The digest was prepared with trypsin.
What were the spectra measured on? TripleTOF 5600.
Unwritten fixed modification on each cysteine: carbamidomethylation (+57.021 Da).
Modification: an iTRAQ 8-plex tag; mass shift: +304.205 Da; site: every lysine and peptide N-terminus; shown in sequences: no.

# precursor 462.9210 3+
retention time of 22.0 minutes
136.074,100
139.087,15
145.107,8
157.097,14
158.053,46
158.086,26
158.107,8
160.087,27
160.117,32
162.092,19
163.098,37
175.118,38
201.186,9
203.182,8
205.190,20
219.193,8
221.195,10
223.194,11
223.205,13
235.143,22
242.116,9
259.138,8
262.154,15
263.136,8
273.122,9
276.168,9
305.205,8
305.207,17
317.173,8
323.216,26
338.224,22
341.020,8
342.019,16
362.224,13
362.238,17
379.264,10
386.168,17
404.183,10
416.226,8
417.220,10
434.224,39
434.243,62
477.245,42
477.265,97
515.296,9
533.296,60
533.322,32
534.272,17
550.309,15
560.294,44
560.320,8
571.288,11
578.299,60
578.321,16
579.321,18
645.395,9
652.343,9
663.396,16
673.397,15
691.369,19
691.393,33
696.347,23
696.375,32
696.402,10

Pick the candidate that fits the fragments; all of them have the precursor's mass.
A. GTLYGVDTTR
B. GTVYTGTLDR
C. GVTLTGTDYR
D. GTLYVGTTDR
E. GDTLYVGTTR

GDTLYVGTTR (E).

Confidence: firm, 99%
Annotation: 136.074: imm(Y), 157.097: int VG, 175.118: y1, 259.138: y2-17, 276.168: y2, 362.238: b1, 416.226: y4-18, 417.220: y4-17, 434.243: y4, 477.265: b2, 515.296: y5-18, 533.296: y5, 550.309: a3, 560.294: b3-18, 578.299: b3, 673.397: b4-18, 691.393: b4, 696.375: y6